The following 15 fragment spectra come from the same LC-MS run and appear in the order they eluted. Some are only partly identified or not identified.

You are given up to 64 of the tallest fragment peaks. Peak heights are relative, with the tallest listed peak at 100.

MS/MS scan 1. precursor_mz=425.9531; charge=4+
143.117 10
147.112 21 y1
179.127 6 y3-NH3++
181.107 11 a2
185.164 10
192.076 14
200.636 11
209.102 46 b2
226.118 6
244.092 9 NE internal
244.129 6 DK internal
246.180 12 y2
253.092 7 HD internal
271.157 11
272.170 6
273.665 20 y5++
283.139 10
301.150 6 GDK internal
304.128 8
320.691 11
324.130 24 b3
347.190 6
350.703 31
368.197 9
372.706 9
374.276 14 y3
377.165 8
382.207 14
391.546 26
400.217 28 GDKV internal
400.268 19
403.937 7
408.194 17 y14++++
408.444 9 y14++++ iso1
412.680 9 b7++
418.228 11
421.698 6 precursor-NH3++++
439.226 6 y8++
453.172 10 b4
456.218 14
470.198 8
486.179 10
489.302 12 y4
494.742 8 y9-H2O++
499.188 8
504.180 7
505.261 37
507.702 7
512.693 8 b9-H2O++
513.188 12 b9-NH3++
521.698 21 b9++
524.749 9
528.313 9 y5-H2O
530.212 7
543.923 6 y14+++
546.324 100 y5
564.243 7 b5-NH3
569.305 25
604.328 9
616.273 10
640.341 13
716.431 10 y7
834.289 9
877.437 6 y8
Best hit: AHDEKNEC[+58.0055]GIGDKVK (90%)

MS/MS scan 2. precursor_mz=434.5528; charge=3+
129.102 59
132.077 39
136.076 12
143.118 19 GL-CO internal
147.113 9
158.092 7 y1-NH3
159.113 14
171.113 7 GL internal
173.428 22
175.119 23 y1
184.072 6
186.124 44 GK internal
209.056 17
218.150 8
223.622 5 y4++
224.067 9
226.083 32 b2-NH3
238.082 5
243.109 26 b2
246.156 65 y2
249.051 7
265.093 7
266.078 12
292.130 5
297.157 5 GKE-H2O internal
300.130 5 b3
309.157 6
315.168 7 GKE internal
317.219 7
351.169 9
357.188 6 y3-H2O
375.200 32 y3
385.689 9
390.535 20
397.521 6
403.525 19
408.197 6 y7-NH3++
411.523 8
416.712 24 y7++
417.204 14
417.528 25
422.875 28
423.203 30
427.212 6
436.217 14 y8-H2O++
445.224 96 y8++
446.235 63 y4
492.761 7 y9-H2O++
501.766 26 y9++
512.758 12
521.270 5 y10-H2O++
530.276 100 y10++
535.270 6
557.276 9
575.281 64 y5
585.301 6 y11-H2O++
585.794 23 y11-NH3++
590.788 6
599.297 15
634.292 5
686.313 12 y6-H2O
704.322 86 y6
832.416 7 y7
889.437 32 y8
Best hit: NQGLGKEEAEAR (99%)
Modified residues: none | Molecular formula: C52H88N18O21 | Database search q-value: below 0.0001 | Stretches of unproven order: N1-Q2

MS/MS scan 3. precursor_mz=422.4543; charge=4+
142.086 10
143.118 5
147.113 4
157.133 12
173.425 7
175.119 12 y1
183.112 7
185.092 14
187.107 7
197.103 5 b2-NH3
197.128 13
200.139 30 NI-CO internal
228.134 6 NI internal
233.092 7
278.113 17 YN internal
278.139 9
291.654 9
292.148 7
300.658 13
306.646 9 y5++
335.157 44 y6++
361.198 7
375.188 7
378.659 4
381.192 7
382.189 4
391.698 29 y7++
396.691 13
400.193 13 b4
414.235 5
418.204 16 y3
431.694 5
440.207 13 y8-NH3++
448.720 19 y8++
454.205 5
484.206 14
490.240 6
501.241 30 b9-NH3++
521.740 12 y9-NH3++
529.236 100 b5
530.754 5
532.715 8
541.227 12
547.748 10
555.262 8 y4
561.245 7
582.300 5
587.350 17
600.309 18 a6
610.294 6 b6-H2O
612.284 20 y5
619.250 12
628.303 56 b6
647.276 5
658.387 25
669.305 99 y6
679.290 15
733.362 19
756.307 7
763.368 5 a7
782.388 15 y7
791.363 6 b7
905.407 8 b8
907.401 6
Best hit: GREGEVYNIGGHNER (99%)
Modified residues: none | Molecular formula: C69H107N25O25 | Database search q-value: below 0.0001 | Stretches of unproven order: G1-G4, N13-E14

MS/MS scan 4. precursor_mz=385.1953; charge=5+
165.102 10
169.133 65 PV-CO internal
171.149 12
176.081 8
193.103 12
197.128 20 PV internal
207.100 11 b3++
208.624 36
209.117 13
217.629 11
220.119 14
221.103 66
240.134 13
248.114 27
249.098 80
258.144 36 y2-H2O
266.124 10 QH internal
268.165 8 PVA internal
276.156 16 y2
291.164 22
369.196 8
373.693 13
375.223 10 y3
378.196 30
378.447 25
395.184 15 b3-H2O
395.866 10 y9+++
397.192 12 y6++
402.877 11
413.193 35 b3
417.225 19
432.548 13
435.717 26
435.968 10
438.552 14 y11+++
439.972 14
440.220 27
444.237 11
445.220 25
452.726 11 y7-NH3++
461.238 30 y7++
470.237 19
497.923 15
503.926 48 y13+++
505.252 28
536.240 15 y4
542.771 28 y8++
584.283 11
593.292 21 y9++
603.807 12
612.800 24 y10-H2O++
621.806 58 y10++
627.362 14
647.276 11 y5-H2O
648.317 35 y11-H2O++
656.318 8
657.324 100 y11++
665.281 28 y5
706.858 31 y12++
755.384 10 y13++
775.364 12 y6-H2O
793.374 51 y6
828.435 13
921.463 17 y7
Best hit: FQHPVAGTYKKEC[+58.0055]VEK (90%)

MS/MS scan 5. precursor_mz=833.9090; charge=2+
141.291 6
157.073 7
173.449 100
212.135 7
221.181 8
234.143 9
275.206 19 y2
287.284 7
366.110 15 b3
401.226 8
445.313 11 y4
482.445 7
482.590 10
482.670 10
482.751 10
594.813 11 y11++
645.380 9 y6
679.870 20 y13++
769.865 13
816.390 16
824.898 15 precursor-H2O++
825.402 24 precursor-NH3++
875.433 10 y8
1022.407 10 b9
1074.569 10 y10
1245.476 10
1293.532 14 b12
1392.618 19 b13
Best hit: FC[+58.0055]GINAKDDAEAVKK (90%)

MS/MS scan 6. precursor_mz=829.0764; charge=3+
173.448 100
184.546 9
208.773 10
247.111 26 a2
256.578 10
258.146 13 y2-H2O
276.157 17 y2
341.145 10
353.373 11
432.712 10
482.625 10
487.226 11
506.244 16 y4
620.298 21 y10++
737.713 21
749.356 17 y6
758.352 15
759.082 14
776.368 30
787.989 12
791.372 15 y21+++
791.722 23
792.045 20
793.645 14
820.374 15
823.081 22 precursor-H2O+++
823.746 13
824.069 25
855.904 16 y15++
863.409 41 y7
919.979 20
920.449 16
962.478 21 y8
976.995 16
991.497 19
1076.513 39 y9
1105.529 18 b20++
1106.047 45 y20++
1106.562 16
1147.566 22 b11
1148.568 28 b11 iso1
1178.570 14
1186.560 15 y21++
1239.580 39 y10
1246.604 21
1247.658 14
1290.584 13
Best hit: IC[+58.0055]TGTLKGDTVVYNVNKDTEEK (90%)

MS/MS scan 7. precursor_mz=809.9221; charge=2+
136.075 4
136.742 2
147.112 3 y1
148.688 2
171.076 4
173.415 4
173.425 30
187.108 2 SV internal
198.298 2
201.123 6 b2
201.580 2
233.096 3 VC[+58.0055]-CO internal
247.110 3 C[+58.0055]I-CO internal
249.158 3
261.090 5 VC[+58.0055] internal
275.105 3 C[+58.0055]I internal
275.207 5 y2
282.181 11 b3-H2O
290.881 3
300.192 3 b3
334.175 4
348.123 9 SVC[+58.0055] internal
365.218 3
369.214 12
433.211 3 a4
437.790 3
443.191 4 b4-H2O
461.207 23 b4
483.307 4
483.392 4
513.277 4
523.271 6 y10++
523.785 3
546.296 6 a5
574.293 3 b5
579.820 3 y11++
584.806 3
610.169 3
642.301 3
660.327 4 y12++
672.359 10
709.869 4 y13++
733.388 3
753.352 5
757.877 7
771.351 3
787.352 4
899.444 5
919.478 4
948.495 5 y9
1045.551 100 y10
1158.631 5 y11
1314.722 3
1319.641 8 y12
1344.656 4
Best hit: ISVC[+58.0055]IPSGATEVEKK (90%)

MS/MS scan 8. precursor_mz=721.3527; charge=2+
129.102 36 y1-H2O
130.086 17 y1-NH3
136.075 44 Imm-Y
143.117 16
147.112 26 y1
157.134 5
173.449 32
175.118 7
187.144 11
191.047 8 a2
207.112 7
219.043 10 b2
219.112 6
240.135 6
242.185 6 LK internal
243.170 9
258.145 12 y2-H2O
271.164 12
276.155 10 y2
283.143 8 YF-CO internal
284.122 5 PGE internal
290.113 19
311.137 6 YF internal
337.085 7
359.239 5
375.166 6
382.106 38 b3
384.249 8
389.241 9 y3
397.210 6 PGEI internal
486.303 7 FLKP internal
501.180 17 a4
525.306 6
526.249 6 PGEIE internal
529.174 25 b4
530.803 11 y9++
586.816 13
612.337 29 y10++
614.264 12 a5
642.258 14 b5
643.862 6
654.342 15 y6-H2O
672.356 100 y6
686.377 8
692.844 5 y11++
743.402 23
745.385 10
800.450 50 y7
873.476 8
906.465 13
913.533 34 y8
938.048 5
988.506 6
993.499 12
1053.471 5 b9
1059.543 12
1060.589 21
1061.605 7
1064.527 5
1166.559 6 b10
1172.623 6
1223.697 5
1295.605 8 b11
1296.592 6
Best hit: GC[+58.0055]YFLKPGEIEK (90%)

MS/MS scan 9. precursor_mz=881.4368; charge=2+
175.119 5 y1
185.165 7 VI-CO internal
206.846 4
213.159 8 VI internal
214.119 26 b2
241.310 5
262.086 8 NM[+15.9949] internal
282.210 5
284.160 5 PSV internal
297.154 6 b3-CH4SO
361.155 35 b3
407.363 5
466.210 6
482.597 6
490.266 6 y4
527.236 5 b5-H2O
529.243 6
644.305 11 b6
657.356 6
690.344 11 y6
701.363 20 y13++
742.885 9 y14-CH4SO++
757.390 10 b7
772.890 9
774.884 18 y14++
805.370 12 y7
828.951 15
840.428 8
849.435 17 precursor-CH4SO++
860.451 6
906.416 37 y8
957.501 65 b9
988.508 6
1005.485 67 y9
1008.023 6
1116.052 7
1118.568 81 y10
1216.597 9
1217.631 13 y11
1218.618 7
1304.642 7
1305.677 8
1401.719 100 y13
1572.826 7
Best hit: VNM[+15.9949]PSVIVTDAEVESR (99%)
Modified residues: oxidation on M3 | Molecular formula: C73H124N20O28S | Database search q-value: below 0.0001 | Stretches of unproven order: V1-N2, P4-S5, A11-E12, V13-S15

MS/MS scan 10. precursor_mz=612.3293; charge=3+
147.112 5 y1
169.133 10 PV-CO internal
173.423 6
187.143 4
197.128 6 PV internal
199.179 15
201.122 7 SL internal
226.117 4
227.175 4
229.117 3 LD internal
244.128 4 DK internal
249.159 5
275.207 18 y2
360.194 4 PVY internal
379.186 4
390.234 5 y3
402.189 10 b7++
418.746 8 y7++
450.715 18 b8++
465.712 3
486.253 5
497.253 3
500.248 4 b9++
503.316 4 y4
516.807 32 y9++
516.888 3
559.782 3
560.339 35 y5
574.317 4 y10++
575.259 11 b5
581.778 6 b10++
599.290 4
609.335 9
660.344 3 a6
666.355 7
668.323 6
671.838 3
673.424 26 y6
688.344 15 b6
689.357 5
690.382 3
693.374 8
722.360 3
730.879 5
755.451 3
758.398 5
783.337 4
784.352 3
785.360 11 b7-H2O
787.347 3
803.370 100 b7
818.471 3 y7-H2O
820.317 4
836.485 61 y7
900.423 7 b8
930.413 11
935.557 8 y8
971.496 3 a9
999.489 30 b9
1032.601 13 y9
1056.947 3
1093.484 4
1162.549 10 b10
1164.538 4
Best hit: C[+58.0055]RSLGLDPVYLGIDKK (90%)

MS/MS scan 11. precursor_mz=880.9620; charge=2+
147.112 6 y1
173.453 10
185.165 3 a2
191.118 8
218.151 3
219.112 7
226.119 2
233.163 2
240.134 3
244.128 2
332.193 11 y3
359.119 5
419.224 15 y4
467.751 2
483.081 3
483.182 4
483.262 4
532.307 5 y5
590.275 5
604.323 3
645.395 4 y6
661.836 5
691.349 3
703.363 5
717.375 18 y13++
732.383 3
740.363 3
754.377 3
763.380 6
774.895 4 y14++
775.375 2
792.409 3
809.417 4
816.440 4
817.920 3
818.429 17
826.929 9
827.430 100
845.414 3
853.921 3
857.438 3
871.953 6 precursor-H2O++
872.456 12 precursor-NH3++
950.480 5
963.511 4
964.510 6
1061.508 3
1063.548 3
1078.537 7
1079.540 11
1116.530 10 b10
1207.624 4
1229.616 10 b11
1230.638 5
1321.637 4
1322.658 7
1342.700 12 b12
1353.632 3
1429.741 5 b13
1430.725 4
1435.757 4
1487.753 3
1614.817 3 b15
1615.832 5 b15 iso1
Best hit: VLDSAVRDMEIISGQK (90%)
Modified residues: none | Molecular formula: C74H129N21O26S | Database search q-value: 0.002 | Stretches of unproven order: V1-L2, S4-E10, G14-Q15

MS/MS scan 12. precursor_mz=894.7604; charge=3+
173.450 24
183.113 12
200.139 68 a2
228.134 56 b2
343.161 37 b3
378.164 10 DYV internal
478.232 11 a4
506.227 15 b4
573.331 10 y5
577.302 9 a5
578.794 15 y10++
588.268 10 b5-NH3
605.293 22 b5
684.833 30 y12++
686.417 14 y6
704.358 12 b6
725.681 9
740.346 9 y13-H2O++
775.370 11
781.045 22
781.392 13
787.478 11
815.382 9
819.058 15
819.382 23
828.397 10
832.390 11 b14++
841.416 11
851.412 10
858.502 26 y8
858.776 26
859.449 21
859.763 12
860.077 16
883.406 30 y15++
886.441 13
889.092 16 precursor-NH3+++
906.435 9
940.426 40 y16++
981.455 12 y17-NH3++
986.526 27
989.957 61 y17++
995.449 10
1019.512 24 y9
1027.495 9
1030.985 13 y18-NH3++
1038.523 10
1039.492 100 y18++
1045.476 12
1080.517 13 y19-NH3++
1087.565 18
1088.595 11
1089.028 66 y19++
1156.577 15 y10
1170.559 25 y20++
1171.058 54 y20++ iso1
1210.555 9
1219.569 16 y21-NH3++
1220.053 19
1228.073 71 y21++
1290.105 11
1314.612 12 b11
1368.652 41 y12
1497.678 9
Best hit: NLDYVVVNHMEPDHC[+58.0055]ATLGEIVR (90%)

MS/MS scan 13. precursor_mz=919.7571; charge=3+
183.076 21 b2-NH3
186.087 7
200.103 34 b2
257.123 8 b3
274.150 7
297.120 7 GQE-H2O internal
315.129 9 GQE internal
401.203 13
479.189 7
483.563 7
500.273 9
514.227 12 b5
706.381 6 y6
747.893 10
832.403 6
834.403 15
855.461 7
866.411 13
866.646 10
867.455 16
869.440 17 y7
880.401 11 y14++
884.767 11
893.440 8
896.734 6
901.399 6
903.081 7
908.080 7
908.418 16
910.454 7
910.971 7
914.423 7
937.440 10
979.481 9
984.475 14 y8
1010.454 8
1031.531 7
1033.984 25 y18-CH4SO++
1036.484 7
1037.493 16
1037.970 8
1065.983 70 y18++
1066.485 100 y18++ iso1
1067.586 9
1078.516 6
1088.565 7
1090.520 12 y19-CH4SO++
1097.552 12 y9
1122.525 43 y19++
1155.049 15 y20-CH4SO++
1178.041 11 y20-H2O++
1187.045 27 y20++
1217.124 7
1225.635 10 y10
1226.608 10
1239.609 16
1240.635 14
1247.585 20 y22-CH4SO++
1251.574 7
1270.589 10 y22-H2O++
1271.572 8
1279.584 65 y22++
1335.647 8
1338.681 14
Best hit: AQGQEIGNSLC[+58.0055]EEDKLDYALEM[+15.9949]VK (90%)

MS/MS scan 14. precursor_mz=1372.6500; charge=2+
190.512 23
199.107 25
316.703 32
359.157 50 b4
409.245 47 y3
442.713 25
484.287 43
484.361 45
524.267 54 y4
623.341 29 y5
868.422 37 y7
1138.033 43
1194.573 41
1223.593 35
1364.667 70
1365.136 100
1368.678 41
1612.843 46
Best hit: TAADIAC[+58.0055]DFLNGKDVANVNMVDYVK (60%)

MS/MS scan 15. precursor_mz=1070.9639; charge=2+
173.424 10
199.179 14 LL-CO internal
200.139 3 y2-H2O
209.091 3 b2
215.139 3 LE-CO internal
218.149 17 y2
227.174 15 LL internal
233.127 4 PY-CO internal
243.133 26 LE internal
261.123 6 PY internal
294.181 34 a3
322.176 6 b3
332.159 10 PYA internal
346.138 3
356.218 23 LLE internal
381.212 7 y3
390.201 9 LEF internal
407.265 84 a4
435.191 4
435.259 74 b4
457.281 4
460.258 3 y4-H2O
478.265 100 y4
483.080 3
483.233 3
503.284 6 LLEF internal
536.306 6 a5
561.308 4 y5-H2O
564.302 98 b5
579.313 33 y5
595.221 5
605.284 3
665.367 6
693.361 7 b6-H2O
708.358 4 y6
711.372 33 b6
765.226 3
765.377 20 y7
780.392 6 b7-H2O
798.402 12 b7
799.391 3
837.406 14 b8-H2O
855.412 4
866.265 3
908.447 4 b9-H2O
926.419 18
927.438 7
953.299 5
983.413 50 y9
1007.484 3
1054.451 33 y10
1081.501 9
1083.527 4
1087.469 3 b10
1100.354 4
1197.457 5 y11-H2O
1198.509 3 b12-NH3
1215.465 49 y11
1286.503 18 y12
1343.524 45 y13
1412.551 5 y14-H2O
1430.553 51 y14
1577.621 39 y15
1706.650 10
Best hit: [-17.0265]-QPLLEFSGAC[+58.0055]AGC[+58.0055]GETPYAK (90%)

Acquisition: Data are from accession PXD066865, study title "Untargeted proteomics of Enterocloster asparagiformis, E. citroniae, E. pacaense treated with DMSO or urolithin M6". Study of urolithin metabolism by gut Enterocloster species. Cultures of E. asparagiformis, E. citroniae and E. pacaense were treated with urolithin M6 or DMSO vehicle, and untargeted proteomics was used to find proteins induced by the urolithin, leading to a 10-hydroxy urolithin dehydroxylase operon (uxd). Anaerobic cultures treated 4 h with 50 µM urolithin M6 or DMSO; cells pelleted, PBS-washed, sonicated in Tris/NaCl lysis buffer with protease inhibitors; soluble proteins analysed by untargeted LC-MS/MS on an Orbitrap Fusion. Experimental condition: material: cell lysate; treatment: vehicle (DMSO); time: 4 h. The enzyme used for digestion was trypsin. The mass spectrometer used for acquisition was Orbitrap Fusion.